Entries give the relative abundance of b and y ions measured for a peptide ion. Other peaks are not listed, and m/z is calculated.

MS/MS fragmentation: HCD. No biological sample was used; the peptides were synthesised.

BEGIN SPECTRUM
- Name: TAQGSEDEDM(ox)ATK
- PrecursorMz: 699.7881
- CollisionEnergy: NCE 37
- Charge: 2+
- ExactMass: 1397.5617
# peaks
147.113; I=45 (y_1+)
173.092; I=92 (b_2+)
248.160; I=45 (y_2+)
301.151; I=17 (b_3+)
319.198; I=51 (y_3+)
358.172; I=8 (b_4+)
466.233; I=54 (y_4+)
581.260; I=52 (y_5+)
710.303; I=54 (y_6+)
825.329; I=69 (y_7+)
954.372; I=31 (y_8+)
1041.404; I=31 (y_9+)
1098.426; I=100 (y_10+)
END SPECTRUM

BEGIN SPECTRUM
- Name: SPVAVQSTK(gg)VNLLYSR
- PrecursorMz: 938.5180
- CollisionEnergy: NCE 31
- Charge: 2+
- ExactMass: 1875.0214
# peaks
175.119; I=16 (y_1+)
185.092; I=19 (b_2+)
262.151; I=16 (y_2+)
284.160; I=46 (b_3+)
355.198; I=100 (b_4+)
425.214; I=24 (y_3+)
454.266; I=41 (b_5+)
538.298; I=20 (y_4+)
582.325; I=18 (b_6+)
651.382; I=11 (y_5+)
669.357; I=6 (b_7+)
711.889; I=4 (y_11++)
761.423; I=7 (y_12++)
765.425; I=36 (y_6+)
796.941; I=14 (y_13++)
846.476; I=4 (y_14++)
864.494; I=35 (y_7+)
895.002; I=9 (y_15++)
1012.542; I=5 (b_9+)
1106.632; I=24 (y_8+)
1111.611; I=5 (b_10+)
1207.679; I=35 (y_9+)
1294.711; I=82 (y_10+)
1422.770; I=83 (y_11+)
1521.838; I=28 (y_12+)
1592.875; I=19 (y_13+)
1691.944; I=4 (y_14+)
END SPECTRUM

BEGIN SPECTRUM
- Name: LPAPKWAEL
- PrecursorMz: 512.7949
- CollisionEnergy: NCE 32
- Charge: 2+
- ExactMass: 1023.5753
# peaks
132.102; I=23 (y_1+)
211.144; I=25 (b_2+)
261.145; I=4 (y_2+)
282.181; I=10 (b_3+)
332.182; I=2 (y_3+)
372.208; I=17 (y_6++)
447.248; I=5 (b_8++)
456.253; I=61 (y_8++)
507.329; I=2 (b_5+)
518.261; I=6 (y_4+)
646.356; I=9 (y_5+)
693.408; I=1 (b_6+)
743.409; I=100 (y_6+)
764.445; I=7 (b_7+)
814.446; I=37 (y_7+)
893.488; I=11 (b_8+)
911.499; I=21 (y_8+)
END SPECTRUM

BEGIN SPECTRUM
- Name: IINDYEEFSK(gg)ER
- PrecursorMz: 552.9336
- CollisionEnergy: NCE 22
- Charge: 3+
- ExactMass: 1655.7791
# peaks
175.119; I=2 (y_1+)
227.175; I=21 (b_2+)
304.162; I=4 (y_2+)
317.169; I=3 (y_4++)
341.218; I=2 (b_3+)
390.704; I=5 (y_5++)
455.225; I=1 (y_6++)
456.245; I=2 (b_4+)
546.299; I=6 (y_3+)
601.278; I=7 (y_8++)
619.309; I=2 (b_5+)
633.331; I=16 (y_4+)
658.791; I=10 (y_9++)
715.813; I=100 (y_10++)
748.351; I=3 (b_6+)
772.355; I=27 (y_11++)
780.400; I=10 (y_5+)
877.394; I=5 (b_7+)
909.442; I=7 (y_6+)
1038.485; I=4 (y_7+)
1201.548; I=2 (y_8+)
END SPECTRUM

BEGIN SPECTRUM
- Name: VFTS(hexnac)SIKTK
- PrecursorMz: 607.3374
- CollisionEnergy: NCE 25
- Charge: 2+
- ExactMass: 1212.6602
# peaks
147.113; I=6 (y_1+)
247.144; I=100 (b_2+)
248.160; I=8 (y_2+)
348.192; I=24 (b_3+)
376.255; I=31 (y_3+)
484.269; I=17 (y_7++)
489.340; I=8 (y_4+)
557.803; I=26 (y_8++)
576.372; I=21 (y_5+)
866.483; I=8 (y_6+)
967.531; I=77 (y_7+)
END SPECTRUM

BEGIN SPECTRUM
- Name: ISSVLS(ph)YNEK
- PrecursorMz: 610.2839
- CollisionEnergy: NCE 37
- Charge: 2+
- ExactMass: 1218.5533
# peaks
147.113; I=64 (y_1+)
201.123; I=93 (b_2+)
276.155; I=30 (y_2+)
288.155; I=24 (b_3+)
387.224; I=11 (b_4+)
390.198; I=100 (y_3+)
553.262; I=67 (y_4+)
720.260; I=39 (y_5+)
END SPECTRUM

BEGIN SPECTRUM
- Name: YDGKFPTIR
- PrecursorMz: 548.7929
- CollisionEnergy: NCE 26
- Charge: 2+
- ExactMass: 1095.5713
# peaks
175.119; I=8 (y_1+)
279.098; I=14 (b_2+)
336.119; I=6 (b_3+)
381.237; I=5 (y_6++)
389.251; I=3 (y_3+)
409.748; I=85 (y_7++)
464.214; I=12 (b_4+)
467.261; I=39 (y_8++)
486.303; I=87 (y_4+)
611.282; I=26 (b_5+)
633.372; I=100 (y_5+)
761.467; I=5 (y_6+)
818.488; I=27 (y_7+)
922.467; I=3 (b_8+)
933.515; I=7 (y_8+)
END SPECTRUM

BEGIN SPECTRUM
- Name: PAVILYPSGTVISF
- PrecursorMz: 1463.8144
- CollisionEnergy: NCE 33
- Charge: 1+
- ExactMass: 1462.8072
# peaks
169.097; I=42 (b_2+)
253.118; I=2 (y_2+)
268.166; I=100 (b_3+)
366.202; I=1 (y_3+)
381.250; I=80 (b_4+)
494.334; I=39 (b_5+)
657.397; I=11 (b_6+)
807.425; I=10 (y_8+)
970.488; I=3 (y_9+)
END SPECTRUM

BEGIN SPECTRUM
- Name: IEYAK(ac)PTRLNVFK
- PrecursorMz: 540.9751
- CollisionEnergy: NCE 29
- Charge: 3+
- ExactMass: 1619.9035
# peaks
147.113; I=5 (y_1+)
197.128; I=1 (y_3++)
243.134; I=19 (b_2+)
294.181; I=7 (y_2+)
393.250; I=1 (y_3+)
406.197; I=1 (b_3+)
487.793; I=8 (y_8++)
572.846; I=11 (y_9++)
608.364; I=20 (y_10++)
689.896; I=100 (y_11++)
754.417; I=47 (y_12++)
974.578; I=15 (y_8+)
1144.684; I=2 (y_9+)
END SPECTRUM

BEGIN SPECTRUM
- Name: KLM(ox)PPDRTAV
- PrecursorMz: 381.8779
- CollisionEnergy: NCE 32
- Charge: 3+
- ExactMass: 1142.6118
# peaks
118.086; I=57 (y_1+)
189.123; I=12 (y_2+)
195.114; I=26 (b_3++)
242.186; I=16 (b_2+)
378.206; I=12 (y_7++)
389.222; I=55 (b_3+)
427.731; I=17 (b_7++)
446.272; I=31 (y_4+)
478.255; I=16 (b_8++)
486.274; I=8 (b_4+)
561.299; I=63 (y_5+)
658.352; I=100 (y_6+)
755.405; I=24 (y_7+)
END SPECTRUM

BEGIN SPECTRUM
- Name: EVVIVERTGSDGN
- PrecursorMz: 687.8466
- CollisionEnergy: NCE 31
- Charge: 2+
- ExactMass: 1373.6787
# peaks
133.061; I=15 (y_1+)
190.082; I=11 (y_2+)
229.118; I=100 (b_2+)
305.109; I=6 (y_3+)
328.187; I=76 (b_3+)
392.141; I=4 (y_4+)
441.271; I=21 (b_4+)
449.163; I=4 (y_5+)
467.715; I=4 (y_9++)
524.257; I=3 (y_10++)
540.339; I=3 (b_5+)
550.210; I=8 (y_6+)
573.791; I=2 (y_11++)
706.311; I=20 (y_7+)
825.483; I=8 (b_7+)
835.354; I=57 (y_8+)
926.531; I=3 (b_8+)
934.422; I=99 (y_9+)
983.552; I=4 (b_9+)
1047.506; I=64 (y_10+)
1070.584; I=3 (b_10+)
1146.575; I=32 (y_11+)
1185.611; I=4 (b_11+)
1242.632; I=3 (b_12+)
END SPECTRUM